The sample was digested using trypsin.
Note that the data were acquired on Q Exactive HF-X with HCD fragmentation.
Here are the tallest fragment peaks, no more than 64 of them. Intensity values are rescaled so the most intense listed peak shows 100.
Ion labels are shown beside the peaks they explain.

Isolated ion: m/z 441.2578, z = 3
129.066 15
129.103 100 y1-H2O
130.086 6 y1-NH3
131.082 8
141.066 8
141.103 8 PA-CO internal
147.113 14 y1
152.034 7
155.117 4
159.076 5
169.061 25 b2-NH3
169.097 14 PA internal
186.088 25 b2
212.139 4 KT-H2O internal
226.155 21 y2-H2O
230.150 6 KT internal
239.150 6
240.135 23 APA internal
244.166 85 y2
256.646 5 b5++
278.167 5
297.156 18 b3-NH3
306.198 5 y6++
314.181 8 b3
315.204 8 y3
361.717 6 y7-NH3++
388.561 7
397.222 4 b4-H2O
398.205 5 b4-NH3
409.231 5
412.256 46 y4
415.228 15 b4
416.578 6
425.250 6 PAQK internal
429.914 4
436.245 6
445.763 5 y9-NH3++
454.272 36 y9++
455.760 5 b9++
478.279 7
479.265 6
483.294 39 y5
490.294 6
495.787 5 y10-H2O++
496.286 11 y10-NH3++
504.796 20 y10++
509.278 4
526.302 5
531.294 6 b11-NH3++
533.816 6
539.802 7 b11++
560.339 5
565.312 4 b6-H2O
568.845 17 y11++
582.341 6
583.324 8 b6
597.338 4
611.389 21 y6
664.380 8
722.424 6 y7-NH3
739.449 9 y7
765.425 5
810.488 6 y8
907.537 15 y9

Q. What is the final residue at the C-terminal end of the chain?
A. That is lysine (K).

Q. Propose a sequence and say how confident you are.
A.
1. GQKTPAQKAPAPK | confident, 99%

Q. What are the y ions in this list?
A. y1, y2, y3, y4, y5, y6, y7, y8, y9, y10 and y11.

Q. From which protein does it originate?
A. Large ribosomal subunit protein eL14 (Rpl14, Q9CR57), residues 199 to 211; the same sequence is also encoded elsewhere (other genes: 1).